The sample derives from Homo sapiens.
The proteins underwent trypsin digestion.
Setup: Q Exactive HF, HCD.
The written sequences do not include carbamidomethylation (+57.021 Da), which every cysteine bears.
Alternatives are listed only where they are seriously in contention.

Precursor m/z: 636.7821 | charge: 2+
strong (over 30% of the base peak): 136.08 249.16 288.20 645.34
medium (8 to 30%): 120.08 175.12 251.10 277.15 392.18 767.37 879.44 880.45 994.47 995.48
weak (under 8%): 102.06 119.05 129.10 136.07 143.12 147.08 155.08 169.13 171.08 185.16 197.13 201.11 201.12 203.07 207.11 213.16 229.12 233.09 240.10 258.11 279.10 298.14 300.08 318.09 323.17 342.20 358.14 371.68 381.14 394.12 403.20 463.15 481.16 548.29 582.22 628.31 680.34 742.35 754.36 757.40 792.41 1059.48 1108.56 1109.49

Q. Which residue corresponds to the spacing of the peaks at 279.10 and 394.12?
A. With a residue mass of 115.03, aspartate (D) matches the gap of 115.02.

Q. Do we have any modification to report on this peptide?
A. No reportable modification.

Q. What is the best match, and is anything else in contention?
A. YDDSFPMEIR
Assignment confidence: very strong
Other contenders: none

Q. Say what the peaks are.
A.
imm. E	102.06
imm. F	120.08
imm. Y	136.08
y1	175.12
internal-DS	203.07
a2	251.10
b2	279.10
y2	288.20
internal-DDS-H2O	300.08
internal-DDS	318.09
y5 2+	323.17
internal-PME	358.14
b3	394.12
b4-H2O	463.15
b4	481.16
y4	548.29
y5-NH3	628.31
y5	645.34
y6	792.41
y7	879.44
y8	994.47
y9	1109.49

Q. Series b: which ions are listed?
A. b2, b3 and b4.